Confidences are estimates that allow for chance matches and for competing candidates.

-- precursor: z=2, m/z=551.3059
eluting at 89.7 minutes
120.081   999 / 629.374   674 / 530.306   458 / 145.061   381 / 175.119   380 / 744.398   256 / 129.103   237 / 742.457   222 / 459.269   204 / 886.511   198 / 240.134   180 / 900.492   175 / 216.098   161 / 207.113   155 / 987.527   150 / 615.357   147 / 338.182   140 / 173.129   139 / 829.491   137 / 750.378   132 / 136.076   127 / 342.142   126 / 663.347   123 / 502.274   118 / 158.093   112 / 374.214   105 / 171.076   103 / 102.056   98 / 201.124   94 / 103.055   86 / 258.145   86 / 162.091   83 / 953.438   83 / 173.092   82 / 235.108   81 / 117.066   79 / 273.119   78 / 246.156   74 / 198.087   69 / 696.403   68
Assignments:
117.07  a2
145.06  b2
158.09  y1-NH3
173.13  internal SI-CO
175.12  y1
198.09  b3-H2O
201.12  internal SI
216.10  b3
240.13  internal GSI-H2O
258.15  internal GSI
273.12  b4
342.14  b5-H2O
459.27  y4
530.31  y5
629.37  y6
742.46  y7
829.49  y8
886.51  y9
Suggested sequence: SGAGSIVAGNLR [very high, 99%]
Modified residues: none
Precursor mass error: +3.1 ppm
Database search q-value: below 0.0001
Residues whose order the peaks leave open: S1-G2, G9-L11

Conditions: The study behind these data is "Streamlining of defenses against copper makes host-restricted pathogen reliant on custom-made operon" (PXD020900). The specimen is from Bordetella bronchiseptica. The sample: material: cells; medium: Stainer-Scholte medium. Protease for the digest: trypsin. Which instrument? Q Exactive.